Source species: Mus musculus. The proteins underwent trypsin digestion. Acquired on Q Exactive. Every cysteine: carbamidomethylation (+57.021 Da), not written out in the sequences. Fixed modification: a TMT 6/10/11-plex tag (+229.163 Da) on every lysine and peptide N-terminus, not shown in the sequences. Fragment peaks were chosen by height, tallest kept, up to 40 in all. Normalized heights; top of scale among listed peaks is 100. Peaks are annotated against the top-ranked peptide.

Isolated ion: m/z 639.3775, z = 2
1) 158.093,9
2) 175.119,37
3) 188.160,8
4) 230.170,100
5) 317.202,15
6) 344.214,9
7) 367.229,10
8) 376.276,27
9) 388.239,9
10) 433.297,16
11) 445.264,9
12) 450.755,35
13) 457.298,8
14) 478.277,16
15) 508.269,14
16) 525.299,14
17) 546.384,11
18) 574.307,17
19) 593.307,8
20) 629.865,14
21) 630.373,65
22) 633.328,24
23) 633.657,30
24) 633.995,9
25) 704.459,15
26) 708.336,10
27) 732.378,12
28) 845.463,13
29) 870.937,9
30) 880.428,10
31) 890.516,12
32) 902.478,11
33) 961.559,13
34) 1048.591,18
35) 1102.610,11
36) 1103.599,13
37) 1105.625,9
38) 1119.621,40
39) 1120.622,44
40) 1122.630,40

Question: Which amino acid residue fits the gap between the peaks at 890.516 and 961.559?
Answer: That is a gap of 71.043, so it matches alanine (A) (residue mass 71.037).

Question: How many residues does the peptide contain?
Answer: It has 9 residues.

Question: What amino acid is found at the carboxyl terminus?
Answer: Lysine, i.e. K.

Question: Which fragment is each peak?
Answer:
ion	m/z
y1	376.276
y2	433.297
y3	546.384
y5	704.459
y7	890.516
y8	961.559
b1	317.202
b2	388.239
b3	445.264
b4	574.307
b6	732.378
b7	845.463
b8	902.478
y5-NH3 2+	344.214
precursor-H2O 2+	630.373
whole tag	230.170

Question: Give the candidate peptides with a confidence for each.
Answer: SAGEGTLGK (99%)

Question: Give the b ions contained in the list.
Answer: b1, b2, b3, b4, b6, b7 and b8.

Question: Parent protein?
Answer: Leucine-rich repeat flightless-interacting protein 1 (Lrrfip1, Q3UZ39), residues 234 to 242.

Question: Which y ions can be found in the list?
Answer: y1, y2, y3, y5, y7 and y8.

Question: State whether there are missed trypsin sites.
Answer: Missed cleavages: none.